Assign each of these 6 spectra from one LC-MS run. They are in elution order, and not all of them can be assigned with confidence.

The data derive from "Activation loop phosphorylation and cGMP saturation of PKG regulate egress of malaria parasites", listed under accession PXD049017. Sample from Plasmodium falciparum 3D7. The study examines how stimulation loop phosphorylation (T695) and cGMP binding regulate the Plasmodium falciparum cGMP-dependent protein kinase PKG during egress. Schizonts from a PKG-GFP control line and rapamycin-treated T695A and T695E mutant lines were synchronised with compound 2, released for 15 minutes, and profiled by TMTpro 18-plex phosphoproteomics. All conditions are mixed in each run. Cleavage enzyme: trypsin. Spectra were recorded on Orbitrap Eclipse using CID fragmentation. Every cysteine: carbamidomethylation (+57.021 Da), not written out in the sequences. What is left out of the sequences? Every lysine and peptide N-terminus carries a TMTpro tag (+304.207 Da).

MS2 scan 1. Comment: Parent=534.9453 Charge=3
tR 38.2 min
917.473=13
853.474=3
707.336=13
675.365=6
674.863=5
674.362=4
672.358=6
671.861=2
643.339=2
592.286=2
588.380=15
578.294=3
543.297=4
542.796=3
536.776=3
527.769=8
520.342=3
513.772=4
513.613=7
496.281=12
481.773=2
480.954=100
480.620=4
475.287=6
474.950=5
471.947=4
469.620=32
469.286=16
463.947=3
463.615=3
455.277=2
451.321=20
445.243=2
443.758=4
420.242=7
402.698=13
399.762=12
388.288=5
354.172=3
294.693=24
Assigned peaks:
  451.321 y1
  588.380 y2
  294.693 y2²⁺
  399.762 y4²⁺
  455.277 y5-H2O²⁺
  578.294 b3-H3PO4
  707.336 b4-H3PO4
  917.473 b6-H3PO4
  527.769 b7-H3PO4²⁺
  513.613 precursor-CH4SO³⁺
Possible peptides:
* M[+15.9949]GS[+79.9663]EPIHK (99%)
Monoisotopic mass: 1601.8134 Da

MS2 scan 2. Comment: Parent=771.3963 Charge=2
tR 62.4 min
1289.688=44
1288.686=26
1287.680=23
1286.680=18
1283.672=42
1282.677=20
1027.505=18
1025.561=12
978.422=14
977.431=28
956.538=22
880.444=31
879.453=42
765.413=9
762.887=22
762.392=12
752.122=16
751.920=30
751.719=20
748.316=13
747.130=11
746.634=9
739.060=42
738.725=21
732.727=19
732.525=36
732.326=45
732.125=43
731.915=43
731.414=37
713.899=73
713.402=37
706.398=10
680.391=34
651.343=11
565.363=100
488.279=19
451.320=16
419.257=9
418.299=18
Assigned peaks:
  451.320 y1
  565.363 y2
  680.391 y3
  956.538 y5
  419.257 b1
  977.431 b5
  1025.561 y6-H3PO4
  488.279 b2-H3PO4
  651.343 b3-H3PO4
  879.453 b5-H3PO4
  762.392 precursor-H2O²⁺
  762.887 precursor-NH3²⁺
Possible peptides:
* NS[+79.9663]YLDNK (99%)
Monoisotopic mass: 1540.7784 Da

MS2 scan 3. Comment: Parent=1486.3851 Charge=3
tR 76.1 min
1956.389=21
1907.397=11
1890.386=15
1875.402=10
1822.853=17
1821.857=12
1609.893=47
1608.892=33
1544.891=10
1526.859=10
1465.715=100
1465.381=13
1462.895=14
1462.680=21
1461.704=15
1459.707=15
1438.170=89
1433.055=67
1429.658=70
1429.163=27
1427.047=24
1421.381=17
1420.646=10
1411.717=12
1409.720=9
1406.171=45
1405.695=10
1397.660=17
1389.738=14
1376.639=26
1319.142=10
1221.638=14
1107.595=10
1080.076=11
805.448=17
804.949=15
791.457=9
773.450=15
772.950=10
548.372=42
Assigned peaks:
  548.372 y2
  791.457 y4
  1107.595 y7
  1221.638 y8
  1821.857 y13
  773.450 y4-H2O
  1461.704 y10-NH3
  1608.892 b9-H3PO4
  804.949 b9-H3PO4²⁺
  805.448 b9-H3PO4²⁺ isotope
  1609.893 b9-H3PO4 isotope
  1822.853 y13 isotope
Possible peptides:
* M[+15.9949]VEGNEIKT[+79.9663]PIIQSEM[+15.9949]DNNDQENSTQNEPK (55%)

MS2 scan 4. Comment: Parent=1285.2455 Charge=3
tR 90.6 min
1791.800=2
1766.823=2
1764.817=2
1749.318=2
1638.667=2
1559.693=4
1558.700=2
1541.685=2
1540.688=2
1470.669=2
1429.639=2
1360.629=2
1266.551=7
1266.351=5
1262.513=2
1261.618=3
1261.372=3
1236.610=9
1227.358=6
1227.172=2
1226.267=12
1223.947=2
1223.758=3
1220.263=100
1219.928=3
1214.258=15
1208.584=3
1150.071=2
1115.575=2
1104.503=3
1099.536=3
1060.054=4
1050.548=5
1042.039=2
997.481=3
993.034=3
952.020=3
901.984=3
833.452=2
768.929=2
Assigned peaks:
  997.481 y8
  1360.629 y11
  768.929 b8²⁺
  833.452 b9²⁺
  901.984 b10²⁺
  1099.536 b13²⁺
  1429.639 y12-H3PO4
  1558.700 y13-H3PO4
  1638.667 y13-H2O
  993.034 b12-H3PO4²⁺
  1050.548 b13-H3PO4²⁺
  1559.693 y13-H3PO4 isotope
Possible peptides:
* NEEINKAEEHVT[+79.9663]DES[+79.9663]SFEYNQNGVFR (80%)
* NEEINKAEEHVT[+79.9663]DESS[+79.9663]FEYNQNGVFR (10%)
The doubt is over which residue is modified.

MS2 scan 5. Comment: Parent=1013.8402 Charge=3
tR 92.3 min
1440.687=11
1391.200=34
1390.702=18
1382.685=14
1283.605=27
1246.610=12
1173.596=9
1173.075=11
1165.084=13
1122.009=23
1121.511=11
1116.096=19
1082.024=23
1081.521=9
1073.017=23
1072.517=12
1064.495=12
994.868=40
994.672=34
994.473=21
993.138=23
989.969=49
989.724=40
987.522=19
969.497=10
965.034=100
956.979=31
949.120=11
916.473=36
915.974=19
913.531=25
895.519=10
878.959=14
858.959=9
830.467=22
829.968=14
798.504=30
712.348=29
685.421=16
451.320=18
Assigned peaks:
  451.320 y1
  685.421 y3
  798.504 y4
  913.531 y5
  878.959 y9²⁺
  712.348 b3
  1283.605 b8
  915.974 b10²⁺
  1121.511 b13²⁺
  895.519 y5-H2O
  829.968 y9-H3PO4²⁺
  1072.517 b13-H3PO4²⁺
  830.467 y9-H3PO4²⁺ isotope
  916.473 b10²⁺ isotope
  1073.017 b13-H3PO4²⁺ isotope
  1122.009 b13²⁺ isotope
Possible peptides:
* YEDTINQDKDT[+79.9663]DDISFK (90%)
Monoisotopic mass: 3038.4943 Da

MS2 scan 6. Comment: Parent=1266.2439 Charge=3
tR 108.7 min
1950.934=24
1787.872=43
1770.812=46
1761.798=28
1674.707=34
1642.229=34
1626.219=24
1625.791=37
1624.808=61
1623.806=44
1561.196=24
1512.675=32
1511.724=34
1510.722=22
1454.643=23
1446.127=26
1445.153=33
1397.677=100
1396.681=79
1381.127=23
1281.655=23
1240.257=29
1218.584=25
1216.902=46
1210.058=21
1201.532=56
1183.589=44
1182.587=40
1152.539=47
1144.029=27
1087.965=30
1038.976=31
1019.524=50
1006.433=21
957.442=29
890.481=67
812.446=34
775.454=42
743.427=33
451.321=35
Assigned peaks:
  451.321 y1
  743.427 y3
  775.454 b4
  890.481 b5
  1019.524 b6
  1182.587 b7
  1281.655 b8
  1396.681 b9
  1510.722 b10
  1623.806 b11
  812.446 y4-H3PO4
  1183.589 b7 isotope
  1397.677 b9 isotope
  1511.724 b10 isotope
  1624.808 b11 isotope
Possible peptides:
* ILEDDEYVDNIYYNNTNNDHQS[+79.9663]YEK (85%)
Monoisotopic mass: 3795.7075 Da